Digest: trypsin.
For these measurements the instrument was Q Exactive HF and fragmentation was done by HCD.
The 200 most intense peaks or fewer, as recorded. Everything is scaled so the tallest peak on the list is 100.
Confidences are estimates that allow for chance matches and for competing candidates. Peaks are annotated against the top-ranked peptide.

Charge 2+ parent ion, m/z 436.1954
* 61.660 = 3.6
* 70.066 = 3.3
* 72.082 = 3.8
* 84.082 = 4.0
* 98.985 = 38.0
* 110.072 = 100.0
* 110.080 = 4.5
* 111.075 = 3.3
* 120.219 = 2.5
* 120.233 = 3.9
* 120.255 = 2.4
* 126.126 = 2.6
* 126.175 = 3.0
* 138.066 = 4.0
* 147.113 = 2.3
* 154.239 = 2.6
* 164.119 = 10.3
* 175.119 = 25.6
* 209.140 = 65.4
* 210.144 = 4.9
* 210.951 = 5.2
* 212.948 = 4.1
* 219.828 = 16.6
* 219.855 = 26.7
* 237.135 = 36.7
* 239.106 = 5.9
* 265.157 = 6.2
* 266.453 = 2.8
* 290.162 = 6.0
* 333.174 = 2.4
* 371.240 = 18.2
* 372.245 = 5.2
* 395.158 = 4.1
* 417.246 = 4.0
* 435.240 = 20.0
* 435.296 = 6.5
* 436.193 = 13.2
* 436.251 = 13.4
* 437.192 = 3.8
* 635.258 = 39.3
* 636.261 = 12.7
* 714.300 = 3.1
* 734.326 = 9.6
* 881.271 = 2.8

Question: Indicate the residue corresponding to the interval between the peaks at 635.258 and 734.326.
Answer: The spacing comes out at 99.068. That corresponds to valine (V), residue mass 99.068.

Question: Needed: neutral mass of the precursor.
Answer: 870.376 Da, from (m/z − 1.00728) × 2.

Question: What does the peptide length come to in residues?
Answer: Residue count: 7.

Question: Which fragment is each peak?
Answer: 72.082 immonium V; 110.072 immonium H; 111.075 immonium H iso1; 175.119 y(1); 209.140 a(2); 210.144 a(2) iso1; 237.135 b(2); 290.162 b(3)-H2O; 436.193 prec++; 635.258 y(5); 636.261 y(5) iso1; 734.326 y(6)

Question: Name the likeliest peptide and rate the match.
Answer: {"HVAC(+57.02)NDR": 0.85}

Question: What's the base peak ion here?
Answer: m/z 110.072 is immonium H: the immonium ion of histidine.

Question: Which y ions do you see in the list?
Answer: y1, y5 and y6.

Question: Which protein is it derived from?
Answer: Sarcomere length short, isoform B (sals, Q9VGN4), residues 415 to 421.